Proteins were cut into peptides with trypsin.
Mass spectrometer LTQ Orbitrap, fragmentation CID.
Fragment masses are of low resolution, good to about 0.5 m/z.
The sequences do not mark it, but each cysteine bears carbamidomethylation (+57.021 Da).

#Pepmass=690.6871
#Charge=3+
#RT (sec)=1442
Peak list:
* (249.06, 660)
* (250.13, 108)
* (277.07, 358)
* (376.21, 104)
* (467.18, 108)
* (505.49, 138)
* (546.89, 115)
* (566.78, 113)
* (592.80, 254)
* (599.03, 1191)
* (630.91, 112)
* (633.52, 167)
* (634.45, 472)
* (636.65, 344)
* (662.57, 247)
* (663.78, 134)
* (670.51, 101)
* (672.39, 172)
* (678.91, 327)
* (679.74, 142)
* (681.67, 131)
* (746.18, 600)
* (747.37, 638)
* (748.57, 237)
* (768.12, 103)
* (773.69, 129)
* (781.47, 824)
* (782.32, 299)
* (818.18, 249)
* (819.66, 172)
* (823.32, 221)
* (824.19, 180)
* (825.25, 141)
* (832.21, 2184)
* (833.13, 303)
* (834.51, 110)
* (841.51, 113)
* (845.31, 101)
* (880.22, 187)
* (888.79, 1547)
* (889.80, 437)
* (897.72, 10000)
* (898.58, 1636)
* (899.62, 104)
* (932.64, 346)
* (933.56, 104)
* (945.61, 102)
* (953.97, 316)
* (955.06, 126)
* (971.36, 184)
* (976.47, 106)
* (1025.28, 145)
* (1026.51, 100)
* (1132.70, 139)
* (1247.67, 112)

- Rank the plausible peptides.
  YIMTADKDSLNALEETKK, very high

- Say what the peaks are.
  897.72: y(16)(2+) | 832.21: y(15)(2+) | 888.79: y(16)-H2O(2+) or y(16)-NH3(2+) | 599.03: y(16)(3+) | 781.47: y(14)(2+) | 249.06: a(2) | 747.37: y(6) | 746.18: y(13)(2+) | 634.45: y(5) | 277.07: b(2) | 932.64: y(8) | 662.57: b(12)(2+) | 823.32: b(7) | 933.56: y(8) M+1